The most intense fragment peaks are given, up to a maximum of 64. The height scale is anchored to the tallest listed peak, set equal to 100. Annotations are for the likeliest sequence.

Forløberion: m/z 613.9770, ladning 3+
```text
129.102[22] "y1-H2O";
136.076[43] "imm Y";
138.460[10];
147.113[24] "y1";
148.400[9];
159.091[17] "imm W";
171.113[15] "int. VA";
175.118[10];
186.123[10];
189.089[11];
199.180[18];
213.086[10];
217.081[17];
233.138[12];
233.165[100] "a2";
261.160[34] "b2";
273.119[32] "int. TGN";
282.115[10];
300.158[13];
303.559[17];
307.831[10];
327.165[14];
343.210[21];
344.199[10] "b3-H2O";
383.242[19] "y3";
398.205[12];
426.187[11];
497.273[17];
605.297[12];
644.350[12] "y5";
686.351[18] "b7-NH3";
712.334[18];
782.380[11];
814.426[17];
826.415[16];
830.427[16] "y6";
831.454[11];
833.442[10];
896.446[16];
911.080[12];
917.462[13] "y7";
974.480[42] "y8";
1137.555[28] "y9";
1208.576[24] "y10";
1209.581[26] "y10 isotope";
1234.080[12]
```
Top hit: FLTGNVAYGSWFNHVK 99%
Monoisotopic mass: 1838.9104 Da
Precursor mass error: -0.7 ppm
Intensity explained: 57%
Backbone bonds with an ion: 9 of 15
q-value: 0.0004
Source protein: Sulfotransferase 1B1 (SULT1B1, Q3T0Y3)
Residues: 163-178
Protein's organism: Bos taurus
Neutral mass: 1838.909 Da

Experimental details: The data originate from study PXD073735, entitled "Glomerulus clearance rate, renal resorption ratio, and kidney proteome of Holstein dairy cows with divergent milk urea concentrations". Sample organism: Bos taurus. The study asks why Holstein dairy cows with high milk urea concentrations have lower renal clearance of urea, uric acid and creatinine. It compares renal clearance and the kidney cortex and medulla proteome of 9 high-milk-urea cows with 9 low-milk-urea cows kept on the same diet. The peptides come from proteins digested with trypsin. The data come from Q Exactive HF.